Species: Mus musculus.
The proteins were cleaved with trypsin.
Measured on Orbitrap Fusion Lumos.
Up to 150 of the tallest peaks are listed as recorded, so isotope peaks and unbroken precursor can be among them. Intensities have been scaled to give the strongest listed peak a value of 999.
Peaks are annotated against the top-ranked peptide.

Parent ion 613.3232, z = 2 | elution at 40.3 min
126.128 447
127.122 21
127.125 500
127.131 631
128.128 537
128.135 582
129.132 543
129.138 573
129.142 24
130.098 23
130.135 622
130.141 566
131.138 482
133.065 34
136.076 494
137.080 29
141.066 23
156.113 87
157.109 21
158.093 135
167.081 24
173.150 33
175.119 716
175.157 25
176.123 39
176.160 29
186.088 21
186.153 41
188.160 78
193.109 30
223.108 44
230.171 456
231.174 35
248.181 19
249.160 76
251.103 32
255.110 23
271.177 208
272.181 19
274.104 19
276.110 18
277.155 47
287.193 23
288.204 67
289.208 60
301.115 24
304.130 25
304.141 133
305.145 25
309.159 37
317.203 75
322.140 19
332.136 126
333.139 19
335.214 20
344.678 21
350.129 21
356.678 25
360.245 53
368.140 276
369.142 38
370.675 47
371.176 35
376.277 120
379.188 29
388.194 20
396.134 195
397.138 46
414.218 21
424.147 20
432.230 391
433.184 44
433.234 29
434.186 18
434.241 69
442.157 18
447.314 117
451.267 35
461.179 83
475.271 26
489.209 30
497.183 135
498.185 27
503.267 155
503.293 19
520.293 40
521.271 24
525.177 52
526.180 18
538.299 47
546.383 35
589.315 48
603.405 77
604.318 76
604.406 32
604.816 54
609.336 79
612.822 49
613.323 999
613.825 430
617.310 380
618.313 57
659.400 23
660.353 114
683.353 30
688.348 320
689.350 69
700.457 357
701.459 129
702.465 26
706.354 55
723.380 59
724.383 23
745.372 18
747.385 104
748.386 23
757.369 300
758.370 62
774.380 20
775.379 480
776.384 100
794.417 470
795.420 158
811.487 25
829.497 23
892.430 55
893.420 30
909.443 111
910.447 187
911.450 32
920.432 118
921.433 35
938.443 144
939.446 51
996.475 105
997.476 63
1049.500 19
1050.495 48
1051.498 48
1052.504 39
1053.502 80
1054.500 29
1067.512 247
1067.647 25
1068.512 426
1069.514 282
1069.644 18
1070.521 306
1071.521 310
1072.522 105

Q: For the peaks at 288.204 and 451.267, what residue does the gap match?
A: The match is tyrosine (Y): gap 163.063, residue mass 163.063.

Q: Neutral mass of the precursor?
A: The calculation (m/z − 1.00728) × 2 returns 1224.632 Da.

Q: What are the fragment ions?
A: 175.119 y1, 288.204 y2, 451.267 y3, 538.299 y4, 609.336 y5, 723.380 y6, 794.417 y7, 909.443 y8, 317.203 b1, 432.230 b2, 503.267 b3, 617.310 b4, 688.348 b5, 775.379 b6, 938.443 b7, 157.109 y1-H2O, 158.093 y1-NH3, 271.177 y2-NH3, 434.241 y3-NH3, 520.293 y4-H2O, 521.271 y4-NH3, 706.354 y6-NH3, 414.218 b2-H2O, 757.369 b6-H2O, 920.432 b7-H2O, 475.271 a3, 589.315 a4, 660.353 a5, 747.385 a6, 910.447 a7, 604.318 prec-H2O++, 613.323 prec++, 186.088 AN internal, 223.108 SY-CO internal, 249.160 YL-CO internal, 251.103 SY internal, 277.155 YL internal, 301.115 DAN internal, 304.130 ASY-H2O internal, 322.140 ASY internal, 136.076 Imm-Y, 230.171 cleaved tag, 126.128 reporter, 127.122 reporter, 127.125 reporter, 127.131 reporter, 128.128 reporter, 128.135 reporter, 129.132 reporter, 129.138 reporter, 129.142 reporter, 130.135 reporter, 130.141 reporter, 131.138 reporter, 137.080 Imm-Y isotope, 176.123 y1 isotope, 231.174 cleaved tag isotope, 272.181 y2-NH3 isotope, 433.234 b2 isotope, 604.816 prec-H2O++ isotope, 613.825 prec++ isotope, 618.313 b4 isotope, 689.350 b5 isotope, 724.383 y6 isotope, 748.386 a6 isotope, 758.370 b6-H2O isotope, 776.384 b6 isotope, 795.420 y7 isotope, 911.450 a7 isotope, 921.433 b7-H2O isotope, 939.446 b7 isotope

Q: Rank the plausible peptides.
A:
#1 (tmt)-SDANASYLR [99%]

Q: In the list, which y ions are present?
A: y1, y2, y3, y4, y5, y6, y7 and y8.